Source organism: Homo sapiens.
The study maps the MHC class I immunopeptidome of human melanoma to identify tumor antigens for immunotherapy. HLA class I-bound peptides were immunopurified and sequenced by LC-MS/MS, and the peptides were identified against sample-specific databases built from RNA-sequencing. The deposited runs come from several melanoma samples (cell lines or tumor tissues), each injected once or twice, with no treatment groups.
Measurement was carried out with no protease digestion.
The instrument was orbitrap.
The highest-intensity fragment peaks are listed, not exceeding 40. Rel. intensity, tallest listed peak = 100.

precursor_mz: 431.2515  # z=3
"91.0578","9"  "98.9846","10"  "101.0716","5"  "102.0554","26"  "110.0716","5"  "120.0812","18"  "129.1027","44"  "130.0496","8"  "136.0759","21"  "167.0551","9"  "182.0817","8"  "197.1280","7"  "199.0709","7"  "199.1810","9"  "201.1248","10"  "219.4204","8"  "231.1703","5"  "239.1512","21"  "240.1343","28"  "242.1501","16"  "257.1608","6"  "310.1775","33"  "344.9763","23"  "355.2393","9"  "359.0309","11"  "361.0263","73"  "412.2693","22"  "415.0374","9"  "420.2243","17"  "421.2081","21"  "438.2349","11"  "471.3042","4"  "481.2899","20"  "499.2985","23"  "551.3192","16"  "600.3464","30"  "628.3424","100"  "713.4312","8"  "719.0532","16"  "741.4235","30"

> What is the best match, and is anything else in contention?
RVVGSELIQKY (prob. 99%)

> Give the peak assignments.
immonium Q 101.0716, immonium E 102.0554, immonium Y 136.0759, y1 182.0817, b2-17 239.1512, int IQ 242.1501, int QK 257.1608, y2 310.1775, b3 355.2393, b4 412.2693, y3-18 420.2243, y3-17 421.2081, y3 438.2349, a5 471.3042, b5-18 481.2899, b5 499.2985, y4 551.3192, a6 600.3464, b6 628.3424, a7 713.4312, b7 741.4235

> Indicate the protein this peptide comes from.
26S proteasome regulatory subunit 4 (PSMC1, P62191), residues 249 to 259.

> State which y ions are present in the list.
y1, y2, y3 and y4.

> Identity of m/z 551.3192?
The m/z 551.3192 peak is y4, meaning the last 4 residues (IQKY), charge 1+.

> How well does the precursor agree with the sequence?
The theoretical value, m/z 431.2505, yields a relative error of +2.4 ppm.